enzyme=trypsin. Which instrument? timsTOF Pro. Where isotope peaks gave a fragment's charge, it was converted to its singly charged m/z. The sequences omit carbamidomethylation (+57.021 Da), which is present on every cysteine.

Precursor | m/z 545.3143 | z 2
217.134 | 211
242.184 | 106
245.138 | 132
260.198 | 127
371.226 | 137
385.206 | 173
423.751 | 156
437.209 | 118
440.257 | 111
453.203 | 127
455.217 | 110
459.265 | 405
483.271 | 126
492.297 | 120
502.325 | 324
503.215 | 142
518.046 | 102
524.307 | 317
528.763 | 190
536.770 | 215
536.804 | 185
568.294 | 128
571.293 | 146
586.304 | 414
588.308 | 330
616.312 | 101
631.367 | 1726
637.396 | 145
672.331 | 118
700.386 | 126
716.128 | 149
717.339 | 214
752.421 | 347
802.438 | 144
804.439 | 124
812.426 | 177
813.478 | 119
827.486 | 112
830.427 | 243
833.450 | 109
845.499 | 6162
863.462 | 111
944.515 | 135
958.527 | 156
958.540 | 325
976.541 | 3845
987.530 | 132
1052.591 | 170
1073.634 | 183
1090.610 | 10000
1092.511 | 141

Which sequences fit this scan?
IMK[hydroxyisobutyryl]ELEIK
Reliability: good

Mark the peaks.
260.198: y2
502.325: y4
631.367: y5
845.499: y6
976.541: y7
459.265: b3
588.308: b4
830.427: b6
242.184: y2-H2O
371.226: y3-H2O
827.486: y6-H2O
958.527: y7-H2O
812.426: b6-H2O
217.134: a2
802.438: a6
536.804: parent-NH3++

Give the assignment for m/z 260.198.
Identity of m/z 260.198: y2 - the last 2 residues (IK), charge 1+.

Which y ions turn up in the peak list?
y2, y4, y5, y6 and y7.

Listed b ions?
b3, b4 and b6.

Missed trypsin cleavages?
No missed cleavages.